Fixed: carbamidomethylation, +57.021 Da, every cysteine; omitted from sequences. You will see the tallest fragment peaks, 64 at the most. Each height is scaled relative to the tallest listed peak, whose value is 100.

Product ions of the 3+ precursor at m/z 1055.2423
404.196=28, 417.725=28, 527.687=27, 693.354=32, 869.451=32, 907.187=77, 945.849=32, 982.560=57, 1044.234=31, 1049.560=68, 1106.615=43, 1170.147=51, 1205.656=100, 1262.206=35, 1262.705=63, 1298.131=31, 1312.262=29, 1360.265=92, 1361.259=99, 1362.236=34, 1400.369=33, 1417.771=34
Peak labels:
m/z 982.560: y8+
m/z 1170.147: y21++
m/z 1205.656: y22++ +A
m/z 1262.206: y23++ +L
m/z 1360.265: y25++ +PV
m/z 1417.771: y26++ +D
m/z 1049.560: precursor-NH3+++
m/z 1262.705: y23++ 13C
Rank 1: NSQDPVLAEQHQLRPGVGLAAPQININKR (60%)
Neutral mass: 3162.705 Da

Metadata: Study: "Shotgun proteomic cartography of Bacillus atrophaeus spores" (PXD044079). The specimen is from Bacillus atrophaeus ATCC 9372. Sample conditions: strain: ATCC 9372; material: spores; extract: SDS-PAGE single band, trypsin digest. enzyme=trypsin. Source instrument: Q Exactive HF.